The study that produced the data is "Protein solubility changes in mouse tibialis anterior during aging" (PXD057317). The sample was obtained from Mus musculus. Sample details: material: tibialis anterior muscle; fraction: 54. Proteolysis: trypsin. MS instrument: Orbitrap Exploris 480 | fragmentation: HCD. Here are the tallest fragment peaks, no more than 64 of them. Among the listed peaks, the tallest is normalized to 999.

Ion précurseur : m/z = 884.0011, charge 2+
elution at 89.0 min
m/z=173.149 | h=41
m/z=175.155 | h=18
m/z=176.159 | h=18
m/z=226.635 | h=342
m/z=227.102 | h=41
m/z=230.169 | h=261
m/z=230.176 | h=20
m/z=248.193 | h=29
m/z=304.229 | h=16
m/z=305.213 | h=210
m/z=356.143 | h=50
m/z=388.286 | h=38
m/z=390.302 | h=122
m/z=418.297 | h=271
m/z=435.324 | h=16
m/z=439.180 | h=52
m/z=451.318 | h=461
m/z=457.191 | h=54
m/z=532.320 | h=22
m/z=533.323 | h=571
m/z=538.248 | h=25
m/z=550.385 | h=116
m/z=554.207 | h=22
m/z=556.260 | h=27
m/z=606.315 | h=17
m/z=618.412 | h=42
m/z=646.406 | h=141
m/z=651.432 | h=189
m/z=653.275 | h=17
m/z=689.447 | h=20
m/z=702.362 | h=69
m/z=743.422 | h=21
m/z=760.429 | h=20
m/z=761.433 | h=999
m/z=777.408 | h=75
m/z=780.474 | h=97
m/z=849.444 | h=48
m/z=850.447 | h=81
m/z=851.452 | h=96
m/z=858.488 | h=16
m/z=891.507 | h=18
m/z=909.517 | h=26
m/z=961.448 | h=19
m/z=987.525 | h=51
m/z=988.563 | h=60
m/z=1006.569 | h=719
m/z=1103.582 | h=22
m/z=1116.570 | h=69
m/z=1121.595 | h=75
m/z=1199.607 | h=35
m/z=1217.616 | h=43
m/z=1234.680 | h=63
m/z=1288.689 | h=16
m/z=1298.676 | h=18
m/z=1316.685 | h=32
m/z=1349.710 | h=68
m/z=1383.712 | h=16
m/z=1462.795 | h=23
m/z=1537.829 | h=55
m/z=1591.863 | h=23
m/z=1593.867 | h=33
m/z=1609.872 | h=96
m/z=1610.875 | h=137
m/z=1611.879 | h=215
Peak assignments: 451.32 y1 +K[TMTpro], 550.39 y2 +V, 651.43 y3 +T, 780.47 y4 +E, 909.52 y5 +E, 1006.57 y6 +P, 1121.60 y7 +D, 1234.68 y8 +I, 1349.71 y9 +D, 418.30 b1 +[TMTpro]-I, 533.32 b2 +D, 646.41 b3 +I, 761.43 b4 +D, 858.49 b5 +P, 987.53 b6 +E, 1116.57 b7 +E, 1217.62 b8 +T, 1316.69 b9 +V, 891.51 y5-H2O, 988.56 y6-H2O, 1103.58 y7-H2O, 743.42 b4-H2O, 1199.61 b8-H2O, 1298.68 b9-H2O, 390.30 a1, 618.41 a3, 1288.69 a9, 227.10 internal-PE, 356.14 internal-PEE, 457.19 internal-PEET, 556.26 internal-PEETV, 305.21 intact tag
First choice: [TMTpro]-IDIDPEETVK[TMTpro], 0.99
Modified residues: a TMTpro tag on the N-terminus and a TMTpro tag on K10
Chemical formula: C66[13C]14H133N13[15N]4O26
Precursor error: -4.7 ppm
Intensity explained: 71%
Protein: UV excision repair protein RAD23 homolog B (Rad23b, P54728)
Residues: 15-24
Protein's organism: Mus musculus
Residues whose order the peaks leave open: none